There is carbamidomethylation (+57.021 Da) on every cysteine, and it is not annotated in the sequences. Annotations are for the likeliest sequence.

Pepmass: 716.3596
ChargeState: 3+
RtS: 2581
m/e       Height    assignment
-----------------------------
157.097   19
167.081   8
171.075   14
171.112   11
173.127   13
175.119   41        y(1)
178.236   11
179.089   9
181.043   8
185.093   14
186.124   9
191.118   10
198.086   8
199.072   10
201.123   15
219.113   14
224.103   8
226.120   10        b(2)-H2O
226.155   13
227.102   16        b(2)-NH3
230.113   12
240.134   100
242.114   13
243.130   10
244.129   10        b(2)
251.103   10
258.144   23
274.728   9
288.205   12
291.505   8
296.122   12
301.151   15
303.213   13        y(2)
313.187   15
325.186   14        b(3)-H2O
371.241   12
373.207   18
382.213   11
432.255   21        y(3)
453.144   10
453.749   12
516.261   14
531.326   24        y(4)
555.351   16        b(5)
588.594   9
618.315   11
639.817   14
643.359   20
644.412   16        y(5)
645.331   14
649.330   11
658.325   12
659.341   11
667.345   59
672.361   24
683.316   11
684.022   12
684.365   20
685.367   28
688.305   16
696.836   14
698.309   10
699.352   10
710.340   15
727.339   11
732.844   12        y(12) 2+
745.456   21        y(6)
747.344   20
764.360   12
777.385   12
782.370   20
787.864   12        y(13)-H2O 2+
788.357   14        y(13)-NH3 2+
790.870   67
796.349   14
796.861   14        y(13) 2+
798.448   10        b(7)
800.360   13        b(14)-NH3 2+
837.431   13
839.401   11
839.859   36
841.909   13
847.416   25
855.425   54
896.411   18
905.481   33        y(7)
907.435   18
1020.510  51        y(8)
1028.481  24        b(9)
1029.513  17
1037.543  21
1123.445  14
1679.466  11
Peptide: KDVIVQDDDVDCTLVEKR 0.99
Chemical formula: C89H151N25O34S
Monoisotopic mass: 2146.0576 Da
Protein's organism: Mus musculus
Stretches of unproven order: K1-D2, V3-V5

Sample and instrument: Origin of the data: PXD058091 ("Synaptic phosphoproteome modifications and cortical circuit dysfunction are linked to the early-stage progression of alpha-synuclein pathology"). The sample was obtained from Mus musculus. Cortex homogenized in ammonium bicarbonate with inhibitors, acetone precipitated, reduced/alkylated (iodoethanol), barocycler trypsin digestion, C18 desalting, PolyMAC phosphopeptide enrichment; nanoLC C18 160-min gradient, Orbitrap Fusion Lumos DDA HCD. Proteolysis: trypsin. MS2 spectra: HCD, acquired on Orbitrap Fusion Lumos.